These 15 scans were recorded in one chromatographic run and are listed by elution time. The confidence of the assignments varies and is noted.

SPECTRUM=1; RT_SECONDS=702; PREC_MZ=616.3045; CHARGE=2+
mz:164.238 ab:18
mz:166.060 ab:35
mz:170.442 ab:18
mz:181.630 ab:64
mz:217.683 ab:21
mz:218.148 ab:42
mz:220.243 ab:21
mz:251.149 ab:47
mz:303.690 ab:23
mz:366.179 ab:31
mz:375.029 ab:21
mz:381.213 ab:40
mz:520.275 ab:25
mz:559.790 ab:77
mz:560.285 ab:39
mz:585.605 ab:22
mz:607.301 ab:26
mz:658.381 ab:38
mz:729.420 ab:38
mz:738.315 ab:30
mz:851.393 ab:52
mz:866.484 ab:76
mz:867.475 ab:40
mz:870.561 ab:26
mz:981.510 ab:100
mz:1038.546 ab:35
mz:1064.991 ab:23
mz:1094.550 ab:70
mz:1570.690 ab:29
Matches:
- HGDVSNQLYAK [0.70]
What each peak is: 218.148 [y2] | 381.213 [y3] | 607.301 [p-18(2+)] | 738.315 [b7] | 851.393 [b8] | 1094.550 [y10]

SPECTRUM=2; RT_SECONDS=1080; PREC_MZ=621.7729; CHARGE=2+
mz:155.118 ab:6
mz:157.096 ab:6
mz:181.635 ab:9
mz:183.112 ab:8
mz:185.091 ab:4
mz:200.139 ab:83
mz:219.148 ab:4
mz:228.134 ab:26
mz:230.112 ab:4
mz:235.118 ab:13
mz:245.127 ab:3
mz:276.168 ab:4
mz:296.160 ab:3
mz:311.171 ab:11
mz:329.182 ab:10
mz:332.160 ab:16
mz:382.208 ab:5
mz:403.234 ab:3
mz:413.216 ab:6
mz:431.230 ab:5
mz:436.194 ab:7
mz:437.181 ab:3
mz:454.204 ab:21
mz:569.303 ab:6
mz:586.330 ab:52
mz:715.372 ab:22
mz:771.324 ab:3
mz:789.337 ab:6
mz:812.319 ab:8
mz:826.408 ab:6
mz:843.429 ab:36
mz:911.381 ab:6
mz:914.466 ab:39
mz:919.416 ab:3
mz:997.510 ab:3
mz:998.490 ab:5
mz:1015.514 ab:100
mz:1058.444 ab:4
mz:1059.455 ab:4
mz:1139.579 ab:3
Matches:
- SPFVNEDPHSN [0.75]
What each peak is: 157.096 [a2] | 185.091 [b2] | 332.160 [b3] | 403.234 [a4] | 413.216 [b4-18] | 431.230 [b4] | 436.194 [y4-18] | 437.181 [y4-17] | 454.204 [y4] | 771.324 [b7-18] | 789.337 [b7] | 812.319 [y7] | 911.381 [y8] | 1058.444 [y9] | 1059.455 [y9 iso1]

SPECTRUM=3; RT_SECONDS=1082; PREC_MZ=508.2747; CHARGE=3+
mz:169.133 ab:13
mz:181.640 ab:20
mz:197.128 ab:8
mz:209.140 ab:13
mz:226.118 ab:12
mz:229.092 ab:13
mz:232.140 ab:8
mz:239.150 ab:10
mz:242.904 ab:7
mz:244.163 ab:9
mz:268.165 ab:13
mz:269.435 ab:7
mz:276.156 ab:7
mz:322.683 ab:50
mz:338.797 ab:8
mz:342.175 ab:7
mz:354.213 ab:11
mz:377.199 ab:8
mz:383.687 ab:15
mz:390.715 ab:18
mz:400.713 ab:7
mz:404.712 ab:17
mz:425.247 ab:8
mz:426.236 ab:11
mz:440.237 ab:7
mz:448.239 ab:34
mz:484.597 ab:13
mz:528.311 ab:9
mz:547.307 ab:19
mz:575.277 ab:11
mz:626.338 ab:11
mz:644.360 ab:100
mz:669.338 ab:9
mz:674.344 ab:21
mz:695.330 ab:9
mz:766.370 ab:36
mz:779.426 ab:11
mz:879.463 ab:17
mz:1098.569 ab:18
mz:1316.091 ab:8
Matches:
- APQKPEDIPVATEK [0.99]
PTMs: none | Monoisotopic mass: 1521.8039 Da | Mass error: -1.1 ppm | Intensity explained: 66%
What each peak is: 169.133 [internal-PV-28] | 197.128 [internal-PV] | 226.118 [internal-PQ] | 268.165 [internal-PVA] | 276.156 [y2] | 322.683 [y6(2+)] | 354.213 [internal-PQK] | 377.199 [y3] | 383.687 [b7(2+)] | 425.247 [b4] | 440.237 [b8(2+)] | 448.239 [y4] | 484.597 [y13(3+)] | 547.307 [y5] | 626.338 [y6-18] | 644.360 [y6] | 669.338 [y12-17(2+)] | 695.330 [internal-PQKPED] | 766.370 [b7] | 879.463 [b8] | 1098.569 [y10]

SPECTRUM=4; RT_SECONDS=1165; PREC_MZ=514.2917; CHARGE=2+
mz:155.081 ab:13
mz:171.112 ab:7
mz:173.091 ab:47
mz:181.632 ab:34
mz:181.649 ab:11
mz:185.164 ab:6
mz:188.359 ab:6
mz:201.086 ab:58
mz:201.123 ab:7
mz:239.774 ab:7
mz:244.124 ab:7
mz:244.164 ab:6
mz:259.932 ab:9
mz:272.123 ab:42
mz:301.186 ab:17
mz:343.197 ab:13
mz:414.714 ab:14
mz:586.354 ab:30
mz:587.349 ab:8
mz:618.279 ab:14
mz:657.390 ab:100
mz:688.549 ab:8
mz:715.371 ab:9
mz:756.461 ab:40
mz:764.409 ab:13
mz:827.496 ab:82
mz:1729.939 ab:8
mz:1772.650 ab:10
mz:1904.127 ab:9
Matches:
- AEAVAATLGPK [0.99]
PTMs: none | Monoisotopic mass: 1026.5710 Da | Mass error: -2.1 ppm | Intensity explained: 72%
What each peak is: 155.081 [internal-GP] | 171.112 [internal-AV] | 173.091 [a2] | 201.086 [b2] | 244.164 [y2] | 272.123 [b3] | 301.186 [y3] | 343.197 [internal-VAAT] | 586.354 [y6] | 657.390 [y7] | 756.461 [y8] | 827.496 [y9]

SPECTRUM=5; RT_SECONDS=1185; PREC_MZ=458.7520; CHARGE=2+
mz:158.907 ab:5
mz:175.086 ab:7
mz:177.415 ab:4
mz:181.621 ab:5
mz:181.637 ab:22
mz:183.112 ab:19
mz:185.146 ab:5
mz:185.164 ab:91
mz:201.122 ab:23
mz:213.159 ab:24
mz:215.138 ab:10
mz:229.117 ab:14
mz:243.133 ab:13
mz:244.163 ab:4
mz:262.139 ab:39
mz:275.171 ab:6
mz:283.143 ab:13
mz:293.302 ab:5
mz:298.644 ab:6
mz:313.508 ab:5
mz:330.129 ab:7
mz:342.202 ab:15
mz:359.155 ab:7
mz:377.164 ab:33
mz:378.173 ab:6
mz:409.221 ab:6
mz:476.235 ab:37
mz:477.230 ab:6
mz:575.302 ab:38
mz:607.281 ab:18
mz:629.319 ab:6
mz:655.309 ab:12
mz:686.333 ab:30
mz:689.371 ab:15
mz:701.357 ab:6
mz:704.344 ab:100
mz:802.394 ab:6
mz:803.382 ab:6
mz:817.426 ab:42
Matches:
- VLEVVDDK [0.99]
PTMs: none | Monoisotopic mass: 915.4913 Da | Mass error: -2.0 ppm | Intensity explained: 74%
What each peak is: 185.164 [a2] | 201.122 [internal-EV-28] | 213.159 [b2] | 215.138 [internal-LE-28] | 229.117 [internal-EV] | 243.133 [internal-LE] | 262.139 [y2] | 330.129 [internal-VDD] | 342.202 [b3] | 359.155 [y3-18] | 377.164 [y3] | 409.221 [y7(2+)] | 476.235 [y4] | 575.302 [y5] | 686.333 [y6-18] | 704.344 [y6] | 817.426 [y7]

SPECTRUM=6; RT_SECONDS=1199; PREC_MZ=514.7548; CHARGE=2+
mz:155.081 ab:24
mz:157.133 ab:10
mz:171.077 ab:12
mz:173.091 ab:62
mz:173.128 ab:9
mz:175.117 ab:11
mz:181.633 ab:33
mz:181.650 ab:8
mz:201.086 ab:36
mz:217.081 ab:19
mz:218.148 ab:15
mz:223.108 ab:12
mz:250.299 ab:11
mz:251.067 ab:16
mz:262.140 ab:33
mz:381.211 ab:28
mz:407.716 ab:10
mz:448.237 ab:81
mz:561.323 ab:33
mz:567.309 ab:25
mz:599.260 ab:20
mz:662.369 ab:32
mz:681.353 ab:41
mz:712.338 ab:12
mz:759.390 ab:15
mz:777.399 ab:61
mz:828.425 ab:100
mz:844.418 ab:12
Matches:
- AEFNSVYAK [0.99]
PTMs: none | Monoisotopic mass: 1027.4975 Da | Mass error: -2.3 ppm | Intensity explained: 39%
What each peak is: 173.091 [a2] | 201.086 [b2] | 218.148 [y2] | 381.211 [y3] | 567.309 [y5] | 681.353 [y6] | 828.425 [y7]

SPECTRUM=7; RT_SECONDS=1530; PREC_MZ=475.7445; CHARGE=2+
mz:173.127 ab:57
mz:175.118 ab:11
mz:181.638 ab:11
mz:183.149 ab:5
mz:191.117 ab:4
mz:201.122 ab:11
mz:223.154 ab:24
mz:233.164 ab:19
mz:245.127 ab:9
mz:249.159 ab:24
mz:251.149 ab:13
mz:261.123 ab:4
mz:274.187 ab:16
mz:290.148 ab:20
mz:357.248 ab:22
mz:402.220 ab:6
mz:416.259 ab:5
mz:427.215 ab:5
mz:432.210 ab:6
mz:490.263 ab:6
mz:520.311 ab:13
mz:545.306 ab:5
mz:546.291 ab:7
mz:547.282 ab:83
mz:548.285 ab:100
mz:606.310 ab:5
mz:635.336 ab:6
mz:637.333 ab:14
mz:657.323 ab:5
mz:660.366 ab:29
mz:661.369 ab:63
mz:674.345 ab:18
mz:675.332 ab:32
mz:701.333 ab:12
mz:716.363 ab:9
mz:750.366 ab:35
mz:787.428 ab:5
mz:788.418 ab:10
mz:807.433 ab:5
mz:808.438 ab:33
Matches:
- SLDDYPIK [0.85]
PTMs: none | Monoisotopic mass: 949.4757 Da | Mass error: -1.3 ppm | Intensity explained: 19%
What each peak is: 173.127 [a2] | 201.122 [b2] | 357.248 [y3] | 520.311 [y4] | 635.336 [y5] | 750.366 [y6]

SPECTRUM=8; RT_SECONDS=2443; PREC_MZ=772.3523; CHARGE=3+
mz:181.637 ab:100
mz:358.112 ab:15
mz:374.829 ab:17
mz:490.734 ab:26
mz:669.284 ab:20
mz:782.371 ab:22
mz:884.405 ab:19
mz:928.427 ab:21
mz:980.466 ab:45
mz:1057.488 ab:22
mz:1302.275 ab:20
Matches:
- LTQSHFVDEYDPTIEDSYR [0.60]
What each peak is: 490.734 [y8(2+)] | 669.284 [y5] | 782.371 [y6] | 980.466 [y8] | 1057.488 [b9]

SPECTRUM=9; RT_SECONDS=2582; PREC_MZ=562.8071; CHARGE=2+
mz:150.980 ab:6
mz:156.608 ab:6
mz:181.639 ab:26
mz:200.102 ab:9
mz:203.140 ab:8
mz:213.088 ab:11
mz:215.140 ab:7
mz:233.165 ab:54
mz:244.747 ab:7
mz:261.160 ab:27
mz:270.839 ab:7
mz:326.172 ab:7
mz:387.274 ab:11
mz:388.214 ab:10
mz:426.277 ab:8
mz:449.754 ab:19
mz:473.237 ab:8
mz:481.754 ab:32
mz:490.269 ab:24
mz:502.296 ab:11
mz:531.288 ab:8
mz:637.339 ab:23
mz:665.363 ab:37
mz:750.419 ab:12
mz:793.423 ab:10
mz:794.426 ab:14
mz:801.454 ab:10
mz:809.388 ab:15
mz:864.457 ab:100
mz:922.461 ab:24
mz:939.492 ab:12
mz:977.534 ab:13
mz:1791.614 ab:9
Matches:
- FLAQYDVLR [0.99]
PTMs: none | Monoisotopic mass: 1123.6026 Da | Mass error: -2.6 ppm | Intensity explained: 48%
What each peak is: 200.102 [internal-AQ] | 233.165 [a2] | 261.160 [b2] | 387.274 [y3] | 388.214 [y6-18(2+)] | 502.296 [y4] | 665.363 [y5] | 793.423 [y6] | 864.457 [y7] | 977.534 [y8]

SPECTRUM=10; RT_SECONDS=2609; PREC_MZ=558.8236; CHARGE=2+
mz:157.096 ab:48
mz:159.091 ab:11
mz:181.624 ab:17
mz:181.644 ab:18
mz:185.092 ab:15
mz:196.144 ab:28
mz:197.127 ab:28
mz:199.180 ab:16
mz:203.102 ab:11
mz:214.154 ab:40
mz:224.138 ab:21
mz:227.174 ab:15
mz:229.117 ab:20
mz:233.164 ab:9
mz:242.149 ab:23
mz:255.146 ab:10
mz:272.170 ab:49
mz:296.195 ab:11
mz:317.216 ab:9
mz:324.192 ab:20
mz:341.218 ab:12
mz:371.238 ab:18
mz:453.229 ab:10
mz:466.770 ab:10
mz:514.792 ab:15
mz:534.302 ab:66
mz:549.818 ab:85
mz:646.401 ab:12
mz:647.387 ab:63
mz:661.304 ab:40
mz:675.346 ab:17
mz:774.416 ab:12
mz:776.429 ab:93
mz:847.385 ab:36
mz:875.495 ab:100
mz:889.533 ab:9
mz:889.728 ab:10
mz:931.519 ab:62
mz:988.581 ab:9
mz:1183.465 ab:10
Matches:
- QLVELYVPR [0.99]
PTMs: none | Monoisotopic mass: 1115.6339 Da | Mass error: -1.1 ppm | Intensity explained: 59%
What each peak is: 197.127 [internal-VP] | 214.154 [a2] | 224.138 [b2-18] | 229.117 [internal-VE] | 242.149 [b2] | 255.146 [y2-17] | 272.170 [y2] | 341.218 [b3] | 371.238 [y3] | 453.229 [b4-17] | 534.302 [y4] | 549.818 [p-18(2+)] | 647.387 [y5] | 776.429 [y6] | 875.495 [y7] | 988.581 [y8]

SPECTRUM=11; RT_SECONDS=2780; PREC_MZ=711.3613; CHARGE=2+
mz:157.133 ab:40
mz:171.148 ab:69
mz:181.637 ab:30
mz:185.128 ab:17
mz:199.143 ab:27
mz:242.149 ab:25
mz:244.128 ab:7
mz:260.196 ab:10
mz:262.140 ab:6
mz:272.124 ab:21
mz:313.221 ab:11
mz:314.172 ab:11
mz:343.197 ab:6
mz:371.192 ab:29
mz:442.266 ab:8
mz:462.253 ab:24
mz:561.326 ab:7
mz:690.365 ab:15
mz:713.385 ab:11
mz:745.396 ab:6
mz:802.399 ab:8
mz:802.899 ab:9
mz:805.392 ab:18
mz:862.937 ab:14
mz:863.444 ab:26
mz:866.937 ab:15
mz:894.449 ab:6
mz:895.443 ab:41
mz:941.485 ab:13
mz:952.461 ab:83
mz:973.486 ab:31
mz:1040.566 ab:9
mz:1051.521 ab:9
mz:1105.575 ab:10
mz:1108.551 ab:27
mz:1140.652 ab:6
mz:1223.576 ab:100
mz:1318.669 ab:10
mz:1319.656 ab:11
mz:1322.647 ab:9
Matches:
- VVDGVFDEVSLDK [0.99]
PTMs: none | Monoisotopic mass: 1420.7086 Da | Mass error: -0.4 ppm | Intensity explained: 56%
What each peak is: 171.148 [a2] | 199.143 [b2] | 244.128 [y2-18] | 262.140 [y2] | 272.124 [internal-VDG] | 314.172 [b3] | 343.197 [a4] | 371.192 [b4] | 462.253 [y4] | 561.326 [y5] | 690.365 [y6] | 805.392 [y7] | 952.461 [y8] | 1051.521 [y9] | 1108.551 [y10] | 1223.576 [y11] | 1322.647 [y12]

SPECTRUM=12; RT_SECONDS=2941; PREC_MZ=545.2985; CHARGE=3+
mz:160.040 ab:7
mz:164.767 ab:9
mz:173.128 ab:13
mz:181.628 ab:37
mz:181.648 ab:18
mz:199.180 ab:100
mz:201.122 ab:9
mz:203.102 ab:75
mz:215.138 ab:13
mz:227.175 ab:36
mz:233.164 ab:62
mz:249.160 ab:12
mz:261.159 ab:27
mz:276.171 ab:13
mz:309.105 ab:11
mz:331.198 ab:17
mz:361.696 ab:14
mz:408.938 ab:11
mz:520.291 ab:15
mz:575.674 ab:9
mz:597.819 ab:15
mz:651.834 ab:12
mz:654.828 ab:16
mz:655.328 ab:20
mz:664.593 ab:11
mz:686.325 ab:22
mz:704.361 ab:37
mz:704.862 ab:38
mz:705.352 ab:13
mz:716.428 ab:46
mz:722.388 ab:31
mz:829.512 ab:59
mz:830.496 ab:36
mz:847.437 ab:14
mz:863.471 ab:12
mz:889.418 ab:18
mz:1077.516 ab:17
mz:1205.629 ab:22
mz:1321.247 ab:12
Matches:
- LLVDVDKEPFFKPS [0.85]
PTMs: none | Monoisotopic mass: 1632.8763 Da | Mass error: -1.6 ppm | Intensity explained: 45%
What each peak is: 199.180 [a2] | 203.102 [y2] | 227.175 [b2] | 331.198 [y3] | 361.696 [y6(2+)] | 520.291 [internal-PFFK] | 654.828 [y11(2+)] | 655.328 [y11(2+) iso1] | 704.361 [y12(2+)] | 704.862 [y12(2+) iso1] | 705.352 [y6-17] | 722.388 [y6] | 1077.516 [y9-17]

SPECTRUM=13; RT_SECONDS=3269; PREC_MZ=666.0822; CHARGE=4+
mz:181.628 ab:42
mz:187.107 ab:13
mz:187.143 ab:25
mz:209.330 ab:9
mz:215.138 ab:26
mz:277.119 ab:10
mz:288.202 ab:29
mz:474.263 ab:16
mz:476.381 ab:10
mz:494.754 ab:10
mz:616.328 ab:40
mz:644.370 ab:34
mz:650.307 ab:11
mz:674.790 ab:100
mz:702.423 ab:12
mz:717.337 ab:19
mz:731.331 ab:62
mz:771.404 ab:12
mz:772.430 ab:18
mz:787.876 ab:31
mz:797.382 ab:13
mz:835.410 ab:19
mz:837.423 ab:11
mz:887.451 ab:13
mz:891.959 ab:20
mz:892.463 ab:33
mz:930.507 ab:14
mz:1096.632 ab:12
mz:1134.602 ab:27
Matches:
- ASHVDQTEHDLDILVTDQGLADLR [0.90]
PTMs: none | Monoisotopic mass: 2660.3042 Da | Mass error: -1.7 ppm | Intensity explained: 45%
What each peak is: 288.202 [y2] | 474.263 [y4] | 494.754 [y9(2+)] | 644.370 [y6] | 674.790 [b12(2+)] | 731.331 [b13(2+)] | 772.430 [y7] | 787.876 [b14(2+)] | 887.451 [y8]

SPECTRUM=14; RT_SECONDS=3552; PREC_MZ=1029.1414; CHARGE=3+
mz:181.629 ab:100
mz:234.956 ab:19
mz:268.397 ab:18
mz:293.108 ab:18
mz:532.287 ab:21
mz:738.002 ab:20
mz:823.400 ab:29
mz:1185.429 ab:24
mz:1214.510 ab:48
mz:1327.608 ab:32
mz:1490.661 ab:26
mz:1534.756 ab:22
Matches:
- LATTGTDNFLSTSNATYIDEM(ox)YQAWQK [0.60]
What each peak is: 532.287 [y4] | 823.400 [y6] | 1214.510 [y9] | 1327.608 [y10] | 1490.661 [y11]

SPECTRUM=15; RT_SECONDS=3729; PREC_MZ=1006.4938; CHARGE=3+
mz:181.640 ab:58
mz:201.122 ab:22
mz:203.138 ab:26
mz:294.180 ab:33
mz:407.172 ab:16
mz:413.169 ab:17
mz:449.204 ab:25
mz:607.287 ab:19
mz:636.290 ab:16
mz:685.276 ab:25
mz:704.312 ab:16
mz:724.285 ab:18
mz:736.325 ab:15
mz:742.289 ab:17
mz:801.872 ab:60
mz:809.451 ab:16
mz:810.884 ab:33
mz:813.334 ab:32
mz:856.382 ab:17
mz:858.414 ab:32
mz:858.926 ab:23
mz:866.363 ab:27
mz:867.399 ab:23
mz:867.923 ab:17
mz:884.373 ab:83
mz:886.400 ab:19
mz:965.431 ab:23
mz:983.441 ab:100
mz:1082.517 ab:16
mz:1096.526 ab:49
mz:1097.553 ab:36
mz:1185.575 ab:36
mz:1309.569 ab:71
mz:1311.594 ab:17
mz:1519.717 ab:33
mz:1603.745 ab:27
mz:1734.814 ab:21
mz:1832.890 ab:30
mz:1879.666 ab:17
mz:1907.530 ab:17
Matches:
- DIYGWTGDASKDPITIVPAEDGSGAGAAVIA [0.60]
What each peak is: 201.122 [a2] | 203.138 [y2] | 407.172 [internal-YGW] | 413.169 [internal-PAED] | 449.204 [b4] | 736.325 [b6] | 801.872 [b15-18(2+)] | 810.884 [b15(2+)] | 858.414 [b16-18(2+)] | 858.926 [b16-17(2+)] | 1185.575 [y14] | 1309.569 [b12] | 1519.717 [b14] | 1603.745 [b15-17] | 1832.890 [b17]

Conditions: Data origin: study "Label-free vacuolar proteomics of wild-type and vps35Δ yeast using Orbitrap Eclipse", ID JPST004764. The sample is from Saccharomyces cerevisiae. Proteolysis: trypsin. Acquisition details: instrument Orbitrap Eclipse, fragmentation HCD.